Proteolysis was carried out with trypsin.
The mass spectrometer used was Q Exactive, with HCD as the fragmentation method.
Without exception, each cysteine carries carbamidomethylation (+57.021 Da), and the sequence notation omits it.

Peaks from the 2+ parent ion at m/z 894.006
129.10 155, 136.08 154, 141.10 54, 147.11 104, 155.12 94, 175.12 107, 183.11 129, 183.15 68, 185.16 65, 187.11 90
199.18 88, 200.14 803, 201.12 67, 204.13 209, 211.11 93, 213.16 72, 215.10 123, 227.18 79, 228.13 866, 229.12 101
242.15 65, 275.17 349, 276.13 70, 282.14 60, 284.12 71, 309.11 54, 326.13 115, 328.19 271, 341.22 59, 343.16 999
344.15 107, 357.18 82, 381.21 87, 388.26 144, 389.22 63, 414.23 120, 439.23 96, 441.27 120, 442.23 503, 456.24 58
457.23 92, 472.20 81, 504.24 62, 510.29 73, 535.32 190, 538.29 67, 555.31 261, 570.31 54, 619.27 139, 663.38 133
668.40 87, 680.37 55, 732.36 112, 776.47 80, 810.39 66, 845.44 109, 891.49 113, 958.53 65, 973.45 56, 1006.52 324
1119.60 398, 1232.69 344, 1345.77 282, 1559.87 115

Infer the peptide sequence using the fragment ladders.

The precursor ion (m/z 894.006, charge 2+) has a neutral mass of 1785.997 Da.

Reading from the C-terminal end, the y series starts at water plus a proton (19.018):
y1 147.11: +128.09 = K
y2 204.13: +57.02 = G
y3 275.17: +71.04 = A
y4 388.26: +113.09 = L/I
y5 535.32: +147.06 = F
y6 663.38: +128.06 = Q
y7 776.47: +113.09 = L/I
y8 891.49: +115.02 = D
y9 1006.52: +115.03 = D
y10 1119.60: +113.08 = L/I
y11 1232.69: +113.09 = L/I
y12 1345.77: +113.08 = L/I
y14 1559.87: +214.10 = a gap that fits D + V (order open)
Step from the final y ion to the whole peptide (MH+): 227.13 = a gap that fits A + R, or L/I + N, or Q + V (order open)

Stepping through the b ions from the N-terminus, beginning from a proton (1.007):
b2 228.13: +227.12 = a gap that fits A + R, or L/I + N, or Q + V (order open)
b3 343.16: +115.03 = D
b4 442.23: +99.07 = V
b5 555.31: +113.08 = L/I
b6 668.40: +113.09 = L/I

The steps fix <227.12>DVLLLDDLQFLAGK, where a mass stands for residues that they leave open. L = Leu or Ile.

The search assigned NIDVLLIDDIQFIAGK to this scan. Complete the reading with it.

227.12: NI, 227.127 by calculation
The whole peptide comes to 1785.988 Da, against 1785.997 measured.

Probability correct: 99%
Explained peaks:
- y1-H2O, 129.10
- y1, 147.11
- internal-VL-CO, 185.16
- y2-NH3, 187.11
- internal-LL-CO, 199.18
- a2, 200.14
- internal-ID-CO, 201.12
- y2, 204.13
- b2-NH3, 211.11
- internal-VL, 213.16
- internal-DV, 215.10
- internal-LL, 227.18
- b2, 228.13
- internal-ID, 229.12
- internal-IQ, 242.15
- y3, 275.17
- internal-QF, 276.13
- b3-NH3, 326.13
- internal-IDV, 328.19
- b3, 343.16
- internal-IDD, 344.15
- internal-DIQ, 357.18
- y4, 388.26
- internal-IQF, 389.22
- a4, 414.23
- internal-IDVL, 441.27
- b4, 442.23
- internal-LIDD, 457.23
- internal-DDIQ, 472.20
- internal-DIQF, 504.24
- y5, 535.32
- b5-NH3, 538.29
- b5, 555.31
- y6, 663.38
- b6, 668.40
- y7, 776.47
- y8, 891.49
- y9, 1006.52
- y10, 1119.60
- y11, 1232.69
- y12, 1345.77
- y14, 1559.87